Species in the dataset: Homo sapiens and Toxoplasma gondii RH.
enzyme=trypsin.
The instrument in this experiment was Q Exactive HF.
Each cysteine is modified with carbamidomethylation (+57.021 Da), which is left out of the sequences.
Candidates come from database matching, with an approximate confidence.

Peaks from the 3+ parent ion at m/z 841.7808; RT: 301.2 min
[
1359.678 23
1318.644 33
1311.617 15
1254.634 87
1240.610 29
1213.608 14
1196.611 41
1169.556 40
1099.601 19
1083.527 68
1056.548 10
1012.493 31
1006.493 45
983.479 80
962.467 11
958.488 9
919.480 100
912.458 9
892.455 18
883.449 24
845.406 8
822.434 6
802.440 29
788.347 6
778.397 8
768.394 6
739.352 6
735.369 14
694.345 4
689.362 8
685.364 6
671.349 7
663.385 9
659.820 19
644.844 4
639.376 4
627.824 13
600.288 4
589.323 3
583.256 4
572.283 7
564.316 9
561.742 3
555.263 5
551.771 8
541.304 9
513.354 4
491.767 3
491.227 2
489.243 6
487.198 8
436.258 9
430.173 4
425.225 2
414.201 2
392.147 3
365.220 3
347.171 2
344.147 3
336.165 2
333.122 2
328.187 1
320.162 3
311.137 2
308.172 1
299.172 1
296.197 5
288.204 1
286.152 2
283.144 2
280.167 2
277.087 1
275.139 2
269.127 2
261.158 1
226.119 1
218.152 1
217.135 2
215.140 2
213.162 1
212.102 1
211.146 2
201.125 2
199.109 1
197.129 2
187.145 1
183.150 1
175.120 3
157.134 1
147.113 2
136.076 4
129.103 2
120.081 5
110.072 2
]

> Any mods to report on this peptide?
Yes. On the peptide: oxidation on M6.

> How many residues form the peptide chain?
Peptide length = 23 residues.

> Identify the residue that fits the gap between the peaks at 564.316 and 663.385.
The match is valine (V): gap 99.069, residue mass 99.068.

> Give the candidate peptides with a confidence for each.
{"ITVVEM[Oxidation]LPTVLAAYNNDVQAFAK": "almost certain"}

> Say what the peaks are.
{"y1": 147.113, "y2": 218.152, "y3": 365.220, "y4": 436.258, "y5": 564.316, "y6": 663.385, "y7": 778.397, "y8": 892.455, "y9": 1006.493, "y10": 1169.556, "y11": 1240.610, "y12": 1311.617, "b2": 215.140, "b6": 689.362, "b7": 802.440, "b10": 1099.601, "y1-H2O": 129.103, "y2-NH3": 201.125, "y22-H2O^2": 1196.611, "b2-H2O": 197.129, "b3-H2O": 296.197, "b6-H2O": 671.349, "a2": 187.145, "int(VQA)": 299.172, "int(VVE)": 328.187, "int(QAF)": 347.171, "int(DVQA)": 414.201, "int(VEM[Oxidation]L)": 489.243, "immonium F": 120.081, "immonium Y": 136.076}

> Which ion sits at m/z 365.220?
Identity of m/z 365.220: y3 - the last 3 residues (FAK), charge 1+.

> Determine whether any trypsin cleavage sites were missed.
No missed cleavages.

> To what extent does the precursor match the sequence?
By calculation the m/z is 841.7770, which means an error of +4.6 ppm.